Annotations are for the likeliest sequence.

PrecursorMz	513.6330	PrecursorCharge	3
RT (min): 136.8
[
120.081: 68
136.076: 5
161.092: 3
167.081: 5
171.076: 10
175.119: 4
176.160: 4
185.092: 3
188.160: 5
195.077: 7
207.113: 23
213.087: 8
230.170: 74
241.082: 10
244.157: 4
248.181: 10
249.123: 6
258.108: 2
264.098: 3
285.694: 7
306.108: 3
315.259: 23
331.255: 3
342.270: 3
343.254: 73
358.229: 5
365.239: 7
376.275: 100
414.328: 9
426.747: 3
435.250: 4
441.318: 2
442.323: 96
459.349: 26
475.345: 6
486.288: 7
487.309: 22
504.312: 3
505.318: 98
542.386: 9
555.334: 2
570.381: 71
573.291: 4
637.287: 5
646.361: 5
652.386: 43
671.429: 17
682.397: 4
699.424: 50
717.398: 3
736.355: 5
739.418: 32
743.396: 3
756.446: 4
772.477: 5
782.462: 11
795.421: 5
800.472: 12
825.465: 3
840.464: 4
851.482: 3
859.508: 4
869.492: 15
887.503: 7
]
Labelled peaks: imm. F (120.08); cleaved tag (230.17); y2-H2O^2 (244.16); QE internal (258.11); a1 (315.26); b1 (343.25); y1 (376.28); a2 (414.33); b2 (442.32); y2-H2O (487.31); y2 (505.32); a3 (542.39); b3 (570.38); y3 (652.39); a4 (671.43); b4-NH3 (682.40); b4 (699.42); y4 (739.42); a5 (772.48); b5-H2O (782.46); b5 (800.47); y5 (840.46); a6 (859.51); b6-H2O (869.49); b6 (887.50)
Putative peptide: (+229.16)-IVQETSFEK(+229.16)
Est. probability: 99%
Molecular formula: C64[13C]8H117N13[15N]2O21
Theoretical neutral mass: 1537.8758 Da
Error: +0.9 ppm
Bonds covered: 8 of 8
From protein: Sulfotransferase 1C2 (SULT1C2, O00338)
Observed mass: 1537.877 Da
Residues the ladder does not order: none

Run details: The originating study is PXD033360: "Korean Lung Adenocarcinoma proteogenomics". Sampled organism(s): Homo sapiens. Experimental condition: material: lung tissue; clinical group: never-smoker lung adenocarcinoma without EGFR or ALK alteration; extract: tryptic peptides, high-pH reversed-phase fraction, global proteome; fraction: 18. Peptides were produced with trypsin as the protease. Mass spectrometer Q Exactive, fragmentation HCD.